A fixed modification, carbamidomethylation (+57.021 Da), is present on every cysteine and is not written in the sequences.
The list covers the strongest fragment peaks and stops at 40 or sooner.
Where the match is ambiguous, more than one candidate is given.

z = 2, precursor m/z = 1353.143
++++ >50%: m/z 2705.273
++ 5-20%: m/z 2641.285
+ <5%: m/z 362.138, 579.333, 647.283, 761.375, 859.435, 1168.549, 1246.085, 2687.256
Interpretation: VDM(+15.99)VWIVGGSSVYQEAM(+15.99)NQPGHLR - fairly confident
PTMs: oxidation on M3 and oxidation on M17
Calculated monoisotopic mass: 2704.2738 Da
Explained intensity: 90%
Backbone bonds with an ion: 6 of 23
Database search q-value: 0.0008
Source protein: Dihydrofolate reductase (Dhfr, P00375)
Location: 110-133
Species: Mus musculus
Order not fixed by the main ion series: V1-D2, V4-W5, I6-V7, G8-Q14, E15-Q19, P20-R24
Annotated peaks: {"362.138": "b_3", "579.333": "y_5", "647.283": "b_5", "859.435": "b_7", "1168.549": "y_10", "1246.085": "y_22 2+", "2705.273": "precursor"}

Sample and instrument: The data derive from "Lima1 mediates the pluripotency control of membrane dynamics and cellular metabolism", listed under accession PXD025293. The origin of the sample is Mus musculus. The sample: treatment: proximity-dependent biotinylation of Lima1 interactors; extract: anti-biotin antibody enrichment of biotinylated peptides. Enzyme used for proteolysis: trypsin. These spectra were measured on timsTOF Pro. Where isotope peaks gave a fragment's charge, it was converted to its singly charged m/z.